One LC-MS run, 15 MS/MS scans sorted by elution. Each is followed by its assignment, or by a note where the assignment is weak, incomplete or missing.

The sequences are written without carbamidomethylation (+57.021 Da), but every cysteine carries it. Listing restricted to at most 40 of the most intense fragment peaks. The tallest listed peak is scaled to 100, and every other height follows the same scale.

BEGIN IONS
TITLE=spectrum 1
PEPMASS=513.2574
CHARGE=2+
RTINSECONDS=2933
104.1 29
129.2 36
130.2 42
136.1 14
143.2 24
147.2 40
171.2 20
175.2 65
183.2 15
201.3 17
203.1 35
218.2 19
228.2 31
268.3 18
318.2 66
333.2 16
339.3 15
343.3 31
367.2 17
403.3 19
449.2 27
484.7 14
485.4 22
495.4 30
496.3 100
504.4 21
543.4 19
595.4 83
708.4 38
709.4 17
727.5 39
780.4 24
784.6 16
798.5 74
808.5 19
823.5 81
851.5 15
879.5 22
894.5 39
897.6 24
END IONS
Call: MADLVYTGR
Match confidence: high
Fragment matches:
mz,ion
333.2,y3
496.3,y4
595.4,y5
708.4,y6
823.5,y7
894.5,y8
203.1,b2
318.2,b3
851.5,b8
175.2,y1 or a2
403.3,y7-H2O 2+ or a4
504.4,p-H2O 2+
136.1,immonium Y
709.4,y6 M+1

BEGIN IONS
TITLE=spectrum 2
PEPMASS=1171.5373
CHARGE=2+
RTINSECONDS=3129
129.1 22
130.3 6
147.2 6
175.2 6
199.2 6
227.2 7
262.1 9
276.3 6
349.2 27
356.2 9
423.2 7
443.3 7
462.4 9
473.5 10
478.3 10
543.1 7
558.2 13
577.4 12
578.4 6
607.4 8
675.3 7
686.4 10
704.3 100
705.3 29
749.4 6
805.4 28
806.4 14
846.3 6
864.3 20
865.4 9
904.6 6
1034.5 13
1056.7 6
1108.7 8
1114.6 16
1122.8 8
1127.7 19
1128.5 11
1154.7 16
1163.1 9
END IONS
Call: KFWDATDKEESTVTPEESDK
Match confidence: high
Fragment matches:
mz,ion
147.2,y1
262.1,y2
349.2,y3
478.3,y4
607.4,y5
704.3,y6
805.4,y7
904.6,y8
276.3,b2
462.4,b3
577.4,b4
749.4,b6
864.3,b7
129.1,y1-H2O
686.4,y6-H2O
846.3,b7-H2O
705.3,y6 M+1
806.4,y7 M+1
865.4,b7 M+1

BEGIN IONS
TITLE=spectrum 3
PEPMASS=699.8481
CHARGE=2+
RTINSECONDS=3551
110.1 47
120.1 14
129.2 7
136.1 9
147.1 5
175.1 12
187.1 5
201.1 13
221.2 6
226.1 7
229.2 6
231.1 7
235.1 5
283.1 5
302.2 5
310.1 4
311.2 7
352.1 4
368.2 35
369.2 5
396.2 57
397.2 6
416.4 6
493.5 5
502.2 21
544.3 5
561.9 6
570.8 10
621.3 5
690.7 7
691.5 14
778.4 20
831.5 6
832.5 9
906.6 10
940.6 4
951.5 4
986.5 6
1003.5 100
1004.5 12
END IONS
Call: (pyro)-QFHPQSFQQLR
Match confidence: high
Fragment matches:
mz,ion
175.1,y1
416.4,y3
544.3,y4
778.4,y6
906.6,y7
1003.5,y8
502.2,y8 2+
570.8,y9 2+
396.2,b3
621.3,b5
311.2,b5 2+
986.5,y8-NH3
231.1,a2
368.2,a3
110.1,immonium H
120.1,immonium F
397.2,b3 M+1
1004.5,y8 M+1

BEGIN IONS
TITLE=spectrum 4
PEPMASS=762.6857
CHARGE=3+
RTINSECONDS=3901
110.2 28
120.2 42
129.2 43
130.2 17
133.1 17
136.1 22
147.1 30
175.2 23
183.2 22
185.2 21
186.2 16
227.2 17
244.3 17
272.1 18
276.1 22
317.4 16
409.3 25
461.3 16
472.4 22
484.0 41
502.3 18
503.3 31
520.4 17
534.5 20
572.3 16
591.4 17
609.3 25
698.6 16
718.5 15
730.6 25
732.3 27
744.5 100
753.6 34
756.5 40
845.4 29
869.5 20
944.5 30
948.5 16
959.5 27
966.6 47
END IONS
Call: DGVYHCLVCDTPLFHSHTK
Match confidence: high
Fragment matches:
mz,ion
147.1,y1
472.4,y4
609.3,y5
756.5,y6
869.5,y7
966.6,y8
484.0,y8 2+
534.5,y9 2+
272.1,b3
572.3,b5
732.3,b6
845.4,b7
944.5,b8
129.2,y1-H2O
948.5,y8-H2O
110.2,immonium H
120.2,immonium F
136.1,immonium Y

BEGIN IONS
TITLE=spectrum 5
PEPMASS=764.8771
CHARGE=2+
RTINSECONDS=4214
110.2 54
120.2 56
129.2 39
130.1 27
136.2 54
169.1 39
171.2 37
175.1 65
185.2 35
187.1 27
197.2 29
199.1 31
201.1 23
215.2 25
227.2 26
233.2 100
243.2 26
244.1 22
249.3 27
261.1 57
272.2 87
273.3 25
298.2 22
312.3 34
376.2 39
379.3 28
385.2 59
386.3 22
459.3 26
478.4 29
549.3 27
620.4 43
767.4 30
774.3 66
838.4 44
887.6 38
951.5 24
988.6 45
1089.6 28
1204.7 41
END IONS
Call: M(ox)LDTTLAM(ox)AAVGFR
Match confidence: high
Fragment matches:
mz,ion
175.1,y1
379.3,y3
478.4,y4
549.3,y5
620.4,y6
767.4,y7
838.4,y8
951.5,y9
261.1,b2
376.2,b3
243.2,b2-H2O
459.3,b4-H2O
233.2,a2
120.2,immonium F

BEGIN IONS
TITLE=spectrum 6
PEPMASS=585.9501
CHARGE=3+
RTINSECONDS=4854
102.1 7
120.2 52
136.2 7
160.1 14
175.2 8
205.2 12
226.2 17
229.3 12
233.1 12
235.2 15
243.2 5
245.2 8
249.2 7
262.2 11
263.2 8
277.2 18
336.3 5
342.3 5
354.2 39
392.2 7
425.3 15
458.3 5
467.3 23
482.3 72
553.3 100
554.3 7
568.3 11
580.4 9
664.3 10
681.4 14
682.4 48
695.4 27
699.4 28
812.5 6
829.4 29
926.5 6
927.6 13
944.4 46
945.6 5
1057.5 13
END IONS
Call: MTPQQILDFEAGYSR
Match confidence: low
Close rivals: MTPQQLLDFEAGYSR (low)
The I/L forms fit the peaks equally well.
Fragment matches (first sequence):
mz,ion
175.2,y1
262.2,y2
425.3,y3
482.3,y4
553.3,y5
277.2,y5 2+
682.4,y6
829.4,y7
944.4,y8
1057.5,y9
233.1,b2
458.3,b4
699.4,b6
812.5,b7
927.6,b8
245.2,y2-NH3
664.3,y6-H2O
926.5,y8-H2O
568.3,b5-H2O
681.4,b6-H2O
205.2,a2
120.2,immonium F
136.2,immonium Y
554.3,y5 M+1
945.6,y8 M+1

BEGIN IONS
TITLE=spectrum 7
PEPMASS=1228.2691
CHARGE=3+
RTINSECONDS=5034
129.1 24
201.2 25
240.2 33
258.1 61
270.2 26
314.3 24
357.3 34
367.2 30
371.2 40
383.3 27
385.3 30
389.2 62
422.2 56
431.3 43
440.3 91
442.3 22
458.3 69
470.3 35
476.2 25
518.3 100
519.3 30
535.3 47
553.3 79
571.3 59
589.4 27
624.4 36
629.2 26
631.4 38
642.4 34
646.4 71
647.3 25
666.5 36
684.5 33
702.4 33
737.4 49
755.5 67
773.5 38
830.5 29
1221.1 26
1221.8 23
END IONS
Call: TSSLSILAIAGVEPYQEKPGEEYM(ox)NEAQLSHFK
Match confidence: fairly high
Fragment matches:
mz,ion
431.3,y3
518.3,y4
631.4,y5
830.5,y7
1221.1,y20 2+
389.2,b4
476.2,b5
589.4,b6
702.4,b7
773.5,b8
129.1,y1-H2O
258.1,b3-H2O
371.2,b4-H2O
458.3,b5-H2O
571.3,b6-H2O
755.5,b8-H2O
519.3,y4 M+1

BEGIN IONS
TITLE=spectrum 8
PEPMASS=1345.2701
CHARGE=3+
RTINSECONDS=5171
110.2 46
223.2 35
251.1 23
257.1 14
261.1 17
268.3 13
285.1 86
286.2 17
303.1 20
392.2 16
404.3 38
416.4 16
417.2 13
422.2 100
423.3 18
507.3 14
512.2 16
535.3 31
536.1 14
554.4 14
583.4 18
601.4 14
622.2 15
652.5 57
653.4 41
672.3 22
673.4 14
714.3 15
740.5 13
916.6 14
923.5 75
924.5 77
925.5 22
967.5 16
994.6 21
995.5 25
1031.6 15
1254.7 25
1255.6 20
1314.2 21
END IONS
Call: FHHISTDEVYGDLHTADDFFTETTPYAPSSPYSASK
Match confidence: fairly high
Fragment matches:
mz,ion
392.2,y4
652.5,y6
923.5,y9
994.6,y10
1254.7,y12
285.1,b2
422.2,b3
535.3,b4
268.3,b4 2+
967.5,b8
404.3,b3-H2O
257.1,a2
507.3,a4
110.2,immonium H
423.3,b3 M+1
536.1,b4 M+1
1255.6,y12 M+1

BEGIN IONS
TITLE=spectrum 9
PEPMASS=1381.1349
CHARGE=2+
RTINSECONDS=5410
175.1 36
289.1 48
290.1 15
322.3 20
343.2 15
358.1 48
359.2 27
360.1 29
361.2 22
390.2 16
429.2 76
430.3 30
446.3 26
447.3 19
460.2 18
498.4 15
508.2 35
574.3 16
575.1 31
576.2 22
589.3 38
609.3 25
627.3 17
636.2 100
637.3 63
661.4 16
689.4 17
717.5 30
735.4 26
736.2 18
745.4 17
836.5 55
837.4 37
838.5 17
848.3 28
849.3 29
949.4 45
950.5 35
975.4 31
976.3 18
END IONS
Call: (pyro)-QFVACQMTPAQYDSTTLTVGAGEFR
Match confidence: high
Fragment matches:
mz,ion
175.1,y1
322.3,y2
508.2,y4
636.2,y6
735.4,y7
836.5,y8
358.1,b3
429.2,b4
589.3,b5
848.3,b7
949.4,b8
689.4,a6
717.5,y7-H2O or b6
430.3,b4 M+1
837.4,y8 M+1
950.5,b8 M+1

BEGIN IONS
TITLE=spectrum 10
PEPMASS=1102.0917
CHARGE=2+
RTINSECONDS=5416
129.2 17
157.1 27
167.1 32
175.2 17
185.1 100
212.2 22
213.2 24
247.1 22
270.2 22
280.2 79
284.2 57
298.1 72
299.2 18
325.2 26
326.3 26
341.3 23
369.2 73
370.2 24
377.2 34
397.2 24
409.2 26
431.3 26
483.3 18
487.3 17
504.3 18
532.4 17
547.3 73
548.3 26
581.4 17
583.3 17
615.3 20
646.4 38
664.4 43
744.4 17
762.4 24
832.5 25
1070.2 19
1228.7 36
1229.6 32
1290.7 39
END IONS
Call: AIVM(ox)PNLASPITTVDAAIAYR
Match confidence: fairly high
Close rivals: VIPSIAYTEPEVAWVGLTEK at M+1 (very low)
The evidence is split between these peptides.
Fragment matches (first sequence):
mz,ion
175.2,y1
409.2,y3
664.4,y6
1290.7,y12
185.1,b2
284.2,b3
431.3,b4
504.3,y4-H2O
762.4,y7-NH3
167.1,b2-H2O
157.1,a2 or y1-H2O

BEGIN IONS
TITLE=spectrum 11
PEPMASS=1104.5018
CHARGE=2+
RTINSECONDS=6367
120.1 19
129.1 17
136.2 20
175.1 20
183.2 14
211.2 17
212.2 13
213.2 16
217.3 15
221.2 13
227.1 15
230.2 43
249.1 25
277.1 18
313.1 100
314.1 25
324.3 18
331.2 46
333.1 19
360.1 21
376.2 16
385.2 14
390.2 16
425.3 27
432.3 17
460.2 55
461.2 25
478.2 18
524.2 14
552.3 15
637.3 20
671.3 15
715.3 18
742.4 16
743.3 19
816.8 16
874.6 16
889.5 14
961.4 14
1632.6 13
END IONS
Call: NDTFVPFDYGYFAFVYDK
Match confidence: high
Fragment matches:
mz,ion
425.3,y3
524.2,y4
671.3,y5
742.4,y6
889.5,y7
816.8,y13 2+
230.2,b2
331.2,b3
478.2,b4
129.1,y1-H2O
213.2,b2-NH3
313.1,b3-H2O
460.2,b4-H2O
120.1,immonium F
136.2,immonium Y

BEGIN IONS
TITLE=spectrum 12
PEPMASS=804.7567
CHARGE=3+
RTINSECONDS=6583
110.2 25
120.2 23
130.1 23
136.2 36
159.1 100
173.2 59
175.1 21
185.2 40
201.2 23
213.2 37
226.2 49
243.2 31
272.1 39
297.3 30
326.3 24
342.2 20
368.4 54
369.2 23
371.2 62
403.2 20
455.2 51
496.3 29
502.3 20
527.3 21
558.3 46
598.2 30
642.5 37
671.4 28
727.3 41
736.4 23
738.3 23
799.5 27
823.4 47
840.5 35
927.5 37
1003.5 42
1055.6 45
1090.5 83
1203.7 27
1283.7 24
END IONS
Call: SIPQAASPLASWLSYLENLHSK
Match confidence: fairly high
Fragment matches:
mz,ion
371.2,y3
598.2,y5
727.3,y6
840.5,y7
1003.5,y8
502.3,y8 2+
1090.5,y9
1203.7,y10
738.3,y20 3+
201.2,b2
130.1,y1-NH3
823.4,y7-NH3
173.2,a2
110.2,immonium H
136.2,immonium Y
159.1,immonium W

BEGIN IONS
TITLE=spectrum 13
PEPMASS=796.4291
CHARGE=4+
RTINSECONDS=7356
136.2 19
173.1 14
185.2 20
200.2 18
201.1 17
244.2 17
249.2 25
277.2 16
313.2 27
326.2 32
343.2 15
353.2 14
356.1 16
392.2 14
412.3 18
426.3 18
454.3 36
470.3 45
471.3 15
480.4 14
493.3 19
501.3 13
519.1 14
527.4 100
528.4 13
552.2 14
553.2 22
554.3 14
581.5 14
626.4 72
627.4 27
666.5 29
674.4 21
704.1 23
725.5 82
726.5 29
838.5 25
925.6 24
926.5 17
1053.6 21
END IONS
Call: IYDTSSQPLDQVLAQVQQDGASIVVGPLLK
Match confidence: fairly high
Fragment matches:
mz,ion
470.3,y4
527.4,y5
626.4,y6
725.5,y7
838.5,y8
925.6,y9
1053.6,y11
277.2,b2
392.2,b3
493.3,b4
249.2,a2
136.2,immonium Y
471.3,y4 M+1
528.4,y5 M+1
627.4,y6 M+1
726.5,y7 M+1
926.5,y9 M+1

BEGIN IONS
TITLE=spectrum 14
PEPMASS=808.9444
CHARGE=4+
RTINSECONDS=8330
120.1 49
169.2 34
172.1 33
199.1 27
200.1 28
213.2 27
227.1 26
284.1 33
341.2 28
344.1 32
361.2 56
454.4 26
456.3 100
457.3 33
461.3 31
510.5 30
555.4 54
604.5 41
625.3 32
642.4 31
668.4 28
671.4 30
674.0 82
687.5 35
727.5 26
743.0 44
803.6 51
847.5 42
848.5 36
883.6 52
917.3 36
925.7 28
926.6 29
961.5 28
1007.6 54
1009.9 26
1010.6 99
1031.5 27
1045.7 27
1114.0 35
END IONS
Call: STLLNLIAGFLAPASGTLLIAGDDHTLTPPSR
Match confidence: fairly high
Fragment matches:
mz,ion
456.3,y4
925.7,y18 2+
961.5,y19 2+
674.0,y20 3+
1045.7,y21 2+
642.4,b6
883.6,b9
341.2,y3-H2O
284.1,b3-H2O
727.5,a7
803.6,y15 2+ or y24 3+
1009.9,y20 2+ or y30-H2O 3+
120.1,immonium F
457.3,y4 M+1

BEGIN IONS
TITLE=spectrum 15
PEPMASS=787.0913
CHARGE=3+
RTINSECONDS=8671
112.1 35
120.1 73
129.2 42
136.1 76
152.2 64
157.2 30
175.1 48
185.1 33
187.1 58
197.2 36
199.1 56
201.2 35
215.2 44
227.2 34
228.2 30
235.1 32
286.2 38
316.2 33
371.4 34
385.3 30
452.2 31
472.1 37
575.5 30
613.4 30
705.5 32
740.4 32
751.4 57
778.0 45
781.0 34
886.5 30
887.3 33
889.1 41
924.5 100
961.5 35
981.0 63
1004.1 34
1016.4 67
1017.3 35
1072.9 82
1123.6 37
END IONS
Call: ITLALAGFRQEDLDIQLEGTR
Match confidence: fairly high
Fragment matches:
mz,ion
175.1,y1
575.5,y5
889.1,y15 2+
924.5,y16 2+
981.0,y17 2+
1016.4,y18 2+
1072.9,y19 2+
1123.6,y20 2+
215.2,b2
157.2,y1-H2O
187.1,a2
120.1,immonium F

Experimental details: The study asks whether mass spectrometry can characterise the proteome of the giant Salmonella phage SPN3US during liquid infection of Salmonella Typhimurium. Cultures were infected with phage or mock-infected with buffer and sampled at several time points after infection. Whole-cell proteins were separated by SDS-PAGE and each lane was cut into slices for LC-MS/MS. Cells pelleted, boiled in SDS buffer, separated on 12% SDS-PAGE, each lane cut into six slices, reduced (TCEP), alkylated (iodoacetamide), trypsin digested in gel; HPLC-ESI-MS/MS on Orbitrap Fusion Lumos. Conditions of this sample: organism: Salmonella enterica serovar Typhimurium; material: cells; medium: M9CA medium with glucose. The proteins underwent trypsin digestion. These spectra were measured on Orbitrap Fusion Lumos. MS2 resolution: low (0.5 m/z tolerance).